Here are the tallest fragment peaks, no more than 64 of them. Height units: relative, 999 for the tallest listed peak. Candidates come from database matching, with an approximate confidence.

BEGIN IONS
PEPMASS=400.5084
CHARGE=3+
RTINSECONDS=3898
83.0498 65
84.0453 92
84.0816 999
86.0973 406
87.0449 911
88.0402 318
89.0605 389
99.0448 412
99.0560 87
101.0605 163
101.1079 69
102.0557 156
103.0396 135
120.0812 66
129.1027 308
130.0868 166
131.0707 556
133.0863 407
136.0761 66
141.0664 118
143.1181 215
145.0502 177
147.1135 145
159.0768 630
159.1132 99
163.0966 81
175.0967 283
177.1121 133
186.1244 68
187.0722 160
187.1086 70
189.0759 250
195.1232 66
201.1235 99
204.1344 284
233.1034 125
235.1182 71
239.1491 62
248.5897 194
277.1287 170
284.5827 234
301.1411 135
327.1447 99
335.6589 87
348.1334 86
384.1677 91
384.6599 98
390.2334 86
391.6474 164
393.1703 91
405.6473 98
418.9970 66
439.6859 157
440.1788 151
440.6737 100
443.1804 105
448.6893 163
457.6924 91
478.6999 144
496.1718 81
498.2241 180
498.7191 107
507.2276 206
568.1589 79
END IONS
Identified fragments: y1+ +K = 147.1135 | y2+ +G = 204.1344 | y4+ +SV = 390.2334 | y7++ +D(+37.95)LE = 393.1703 | y8++ +E = 457.6924 | y9++ +V = 507.2276 | b2+ +DA = 187.0722 | b5+ +VED(+37.95) = 568.1589 | y1-H2O+ = 129.1027 | y1-NH3+ = 130.0868 | y2-H2O+ = 186.1244 | y2-NH3+ = 187.1086 | y7-H2O++ = 384.1677 | y7-NH3++ = 384.6599 | y8-H2O++ = 448.6893 | y9-H2O++ = 498.2241 | y9-NH3++ = 498.7191 | a1+ = 88.0402 | a2+ = 159.0768 | imm E-H2O = 84.0453 | imm K-NH3 = 84.0816 | imm L/I = 86.0973 | imm K = 101.1079 | imm E = 102.0557
Possible peptides:
#1 DAVEDLESVGK and a calcium ion in place of two protons (+37.947 Da), position not fixed by the fragments [90%]

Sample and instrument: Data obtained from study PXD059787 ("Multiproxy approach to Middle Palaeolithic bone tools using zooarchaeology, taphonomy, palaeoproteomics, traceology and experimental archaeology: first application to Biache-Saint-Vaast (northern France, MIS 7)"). Peptides were generated by digestion with trypsin. Fragmentation was carried out by HCD.